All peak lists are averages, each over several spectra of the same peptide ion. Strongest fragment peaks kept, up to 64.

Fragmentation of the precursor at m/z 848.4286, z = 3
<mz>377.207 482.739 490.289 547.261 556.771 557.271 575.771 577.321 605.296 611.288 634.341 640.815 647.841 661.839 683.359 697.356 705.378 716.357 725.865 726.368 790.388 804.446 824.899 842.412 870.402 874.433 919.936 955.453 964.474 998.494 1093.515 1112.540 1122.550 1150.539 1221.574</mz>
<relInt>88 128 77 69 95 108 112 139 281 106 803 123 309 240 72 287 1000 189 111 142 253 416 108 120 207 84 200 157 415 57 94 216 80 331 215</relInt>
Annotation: 377.207: y3 +TTR, 490.289: y4 +L, 577.321: y5 +S, 634.341: y6 +G, 705.378: y7 +A, 804.446: y8 +V, 964.474: y9 +C[+57.0215], 482.739: y9(2+), 1093.515: y10 +E, 547.261: y10(2+), 1150.539: y11 +G, 575.771: y11(2+), 1221.574: y12 +A, 611.288: y12(2+), 716.357: y14(2+) +PL, 1122.550: y21(2+), 998.494: b9, 1112.540: b10 +N, 556.771: b10(2+), 605.296: b11(2+) +P, 661.839: b12(2+) +L, 697.356: b13(2+) +A, 725.865: b14(2+) +G, 790.388: b15(2+) +E, 870.402: b16(2+) +C[+57.0215], 919.936: b17(2+) +V, 955.453: b18(2+) +A, 842.412: p-H2O(3+), 557.271: b10(2+)+i, 726.368: b14(2+)+i
Match: LADPGLHFFNPLAGEC[+57.0215]VAGSLTTR [firm, 99%]
Mods: carbamidomethylation on C16
Calculated monoisotopic mass: 2542.2638 Da
Order not fixed by the main ion series: L1-D3, P4-F9, T22-R24

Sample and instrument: The sample analysed here came from Zea mays. Spectra were acquired by CID fragmentation.